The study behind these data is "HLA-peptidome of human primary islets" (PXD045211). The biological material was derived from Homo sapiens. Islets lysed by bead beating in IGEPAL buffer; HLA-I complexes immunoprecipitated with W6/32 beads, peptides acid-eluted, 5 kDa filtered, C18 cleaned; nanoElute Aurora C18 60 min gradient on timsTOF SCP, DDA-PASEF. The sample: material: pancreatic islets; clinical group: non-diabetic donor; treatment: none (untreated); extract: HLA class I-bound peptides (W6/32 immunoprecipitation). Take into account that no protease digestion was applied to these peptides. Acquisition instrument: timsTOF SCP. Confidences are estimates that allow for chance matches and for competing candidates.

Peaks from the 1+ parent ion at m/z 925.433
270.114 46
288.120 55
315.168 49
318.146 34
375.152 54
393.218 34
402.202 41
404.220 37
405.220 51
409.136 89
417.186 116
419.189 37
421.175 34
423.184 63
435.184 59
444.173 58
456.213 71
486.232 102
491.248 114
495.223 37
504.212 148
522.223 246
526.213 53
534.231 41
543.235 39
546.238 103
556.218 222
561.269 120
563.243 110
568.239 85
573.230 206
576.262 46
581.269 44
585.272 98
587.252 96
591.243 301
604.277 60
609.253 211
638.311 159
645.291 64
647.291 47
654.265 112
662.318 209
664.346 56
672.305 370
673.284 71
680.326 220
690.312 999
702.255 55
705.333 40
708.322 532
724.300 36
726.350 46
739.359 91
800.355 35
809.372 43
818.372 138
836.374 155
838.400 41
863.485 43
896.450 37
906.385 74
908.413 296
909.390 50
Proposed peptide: GETFSSVQA, probability 99%
PTMs: none
Share of listed intensity explained: 54%
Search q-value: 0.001
From protein: Replication factor C subunit 1 (RFC1, P35251)
Residues: 248-256
Neutral mass: 924.426 Da
Order not shown by the fragments: G1-E2
Peak identities: b3 = 288.120 | int. SVQ = 315.168 | int. SSVQ = 402.202 | y4 = 404.220 | b4-H2O = 417.186 | int. TFSS = 423.184 | b4 = 435.184 | y5 = 491.248 | b5-H2O = 504.212 | b5 = 522.223 | b6-H2O = 591.243 | b6 = 609.253 | y6 = 638.311 | a7 = 680.326 | b7-H2O = 690.312 | b7 = 708.322 | y7 = 739.359 | b8-H2O = 818.372 | b8 = 836.374 | precursor-NH3 = 908.413